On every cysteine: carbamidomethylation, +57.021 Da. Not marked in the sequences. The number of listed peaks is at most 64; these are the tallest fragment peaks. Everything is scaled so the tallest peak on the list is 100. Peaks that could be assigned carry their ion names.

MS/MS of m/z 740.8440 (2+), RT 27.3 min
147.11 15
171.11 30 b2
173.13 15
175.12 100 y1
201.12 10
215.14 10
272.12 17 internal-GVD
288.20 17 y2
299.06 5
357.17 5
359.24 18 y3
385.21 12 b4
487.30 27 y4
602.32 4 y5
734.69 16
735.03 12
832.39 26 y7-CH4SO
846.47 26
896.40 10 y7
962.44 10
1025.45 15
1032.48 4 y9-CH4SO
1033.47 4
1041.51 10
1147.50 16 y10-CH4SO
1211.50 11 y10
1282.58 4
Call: LGVDAEM(+15.99)M(+15.99)DQAIR (prob. 99%)
Molecular formula: C59H101N17O23S2; Theoretical neutral mass: 1479.6698 Da; Precursor mass error: +2.5 ppm; Share of listed intensity explained: 65%; Neutral mass: 1479.673 Da

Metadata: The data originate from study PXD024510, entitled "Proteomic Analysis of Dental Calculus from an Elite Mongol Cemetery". Recorded for this sample: organism: Homo sapiens; material: dental calculus (archaeological); extract: SP3 protein extraction, trypsin digest. Enzyme: trypsin. Which instrument? Q Exactive.